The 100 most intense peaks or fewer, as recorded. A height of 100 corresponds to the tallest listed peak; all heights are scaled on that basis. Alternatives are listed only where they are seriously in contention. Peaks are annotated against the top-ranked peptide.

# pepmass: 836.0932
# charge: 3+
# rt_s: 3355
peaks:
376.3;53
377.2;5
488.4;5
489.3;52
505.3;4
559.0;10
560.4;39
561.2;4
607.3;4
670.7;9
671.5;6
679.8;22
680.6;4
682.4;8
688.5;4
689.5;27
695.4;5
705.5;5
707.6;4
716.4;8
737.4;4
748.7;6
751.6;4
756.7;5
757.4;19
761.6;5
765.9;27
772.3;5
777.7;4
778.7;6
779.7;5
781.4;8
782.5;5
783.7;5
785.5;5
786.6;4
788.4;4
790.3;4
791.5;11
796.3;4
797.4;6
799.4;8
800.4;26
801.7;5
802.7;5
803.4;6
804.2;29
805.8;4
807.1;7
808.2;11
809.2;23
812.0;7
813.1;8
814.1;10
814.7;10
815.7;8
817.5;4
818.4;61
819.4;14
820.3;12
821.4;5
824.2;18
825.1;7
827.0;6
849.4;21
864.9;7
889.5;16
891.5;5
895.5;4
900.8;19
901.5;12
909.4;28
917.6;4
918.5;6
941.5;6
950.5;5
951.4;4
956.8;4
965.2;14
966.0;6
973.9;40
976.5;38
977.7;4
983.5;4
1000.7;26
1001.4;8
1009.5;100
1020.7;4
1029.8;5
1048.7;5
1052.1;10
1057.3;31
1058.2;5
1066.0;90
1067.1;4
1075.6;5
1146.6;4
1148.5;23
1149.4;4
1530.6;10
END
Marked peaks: 376.3 -> y1 | 377.2 -> y1 M+1 | 489.3 -> y2 | 560.4 -> y3 | 607.3 -> b5 | 679.8 -> y11²⁺ | 689.5 -> y4 | 716.4 -> b14²⁺ | 737.4 -> y12²⁺ | 765.9 -> b15²⁺ | 800.4 -> b16-H2O²⁺ or y5-H2O | 809.2 -> b16²⁺ | 818.4 -> y5 | 819.4 -> y5 M+1 | 849.4 -> b8 | 864.9 -> y15²⁺ | 889.5 -> y6 | 909.4 -> b18²⁺ | 918.5 -> a9 | 950.5 -> y17²⁺ | 973.9 -> b19²⁺ | 976.5 -> y7 | 977.7 -> y7 M+1 | 1009.5 -> b20²⁺ | 1057.3 -> b21-H2O²⁺ or b21-NH3²⁺ | 1066.0 -> b21²⁺ | 1075.6 -> y8 | 1146.6 -> y9 | 1148.5 -> b11 | 1149.4 -> b11 M+1 | 1530.6 -> b15
Top candidate: VHELQGNAPSDPDAVSAEEALK[+229.1629]
Conf.: 99%
Formula: C104[13C]4H173N28[15N]O39
Precursor mass error: +1.1 ppm
Explained intensity: 62%
Backbone bonds with an ion: 14 of 21
From protein: Elongator complex protein 1 (ELP1, O95163)
Observed mass: 2505.258 Da
Residues whose order the peaks leave open: V1-Q5, G6-N7, P9-S10, P12-D13

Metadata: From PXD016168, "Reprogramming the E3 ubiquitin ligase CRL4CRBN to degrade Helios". The sample was sourced from Homo sapiens. Recorded for this sample: run type: fraction series; strain: Jurkat; material: cells; health: T-cell acute lymphoblastic leukemia cell line; time: 4 hours; tmt channels: vehicle (DMSO) x3, ALV1 1 µM, ALV2 1 µM; fraction: 4. Cleavage enzyme: trypsin. The fragmentation method was CID, and the measurements were made on Orbitrap Fusion Lumos. MS2 resolution: low (0.5 m/z tolerance).